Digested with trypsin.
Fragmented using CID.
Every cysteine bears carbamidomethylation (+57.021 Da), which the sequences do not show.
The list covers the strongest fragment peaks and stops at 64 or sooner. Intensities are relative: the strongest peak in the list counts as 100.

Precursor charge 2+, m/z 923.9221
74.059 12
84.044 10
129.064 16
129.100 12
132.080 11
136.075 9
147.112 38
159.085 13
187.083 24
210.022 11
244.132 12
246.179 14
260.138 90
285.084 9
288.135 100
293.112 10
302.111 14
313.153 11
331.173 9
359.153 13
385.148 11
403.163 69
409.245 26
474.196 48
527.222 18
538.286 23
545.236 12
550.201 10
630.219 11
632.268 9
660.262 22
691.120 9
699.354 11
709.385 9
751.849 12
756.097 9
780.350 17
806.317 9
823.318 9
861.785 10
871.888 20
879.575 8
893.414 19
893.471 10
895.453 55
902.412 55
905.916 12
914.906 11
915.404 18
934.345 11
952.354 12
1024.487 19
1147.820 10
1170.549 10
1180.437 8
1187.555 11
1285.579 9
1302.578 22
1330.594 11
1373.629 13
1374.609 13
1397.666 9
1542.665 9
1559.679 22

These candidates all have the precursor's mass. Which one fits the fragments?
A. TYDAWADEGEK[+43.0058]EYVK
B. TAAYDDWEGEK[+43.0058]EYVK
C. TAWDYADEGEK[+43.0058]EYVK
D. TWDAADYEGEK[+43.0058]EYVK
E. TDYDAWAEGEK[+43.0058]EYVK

D, that is, TWDAADYEGEK[+43.0058]EYVK. How many b and y ions does each candidate match? 9 for A, 10 for B, 11 for C, 19 for D and 9 for E.

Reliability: fairly confident
Peak labels:
- 74.06: a1+
- 84.04: imm. E-H2O
- 129.10: y1-H2O+
- 136.08: imm. Y
- 147.11: y1+
- 246.18: y2+
- 260.14: a2+
- 288.14: b2+
- 293.11: int(YE)
- 302.11: int(WD)
- 385.15: b3-H2O+
- 403.16: b3+
- 409.25: y3+
- 474.20: b4+
- 527.22: b5-H2O+
- 538.29: y4+
- 545.24: b5+
- 632.27: a6+
- 660.26: b6+
- 709.39: y5+
- 780.35: y13++
- 823.32: b7+
- 895.45: y7+
- 914.91: parent-H2O++
- 915.40: parent-NH3++
- 934.35: b8-H2O+
- 952.35: b8+
- 1024.49: y8+
- 1170.55: y9-NH3+
- 1187.56: y9+
- 1285.58: y10-NH3+
- 1302.58: y10+
- 1373.63: y11+
- 1542.67: y13-NH3+
- 1559.68: y13+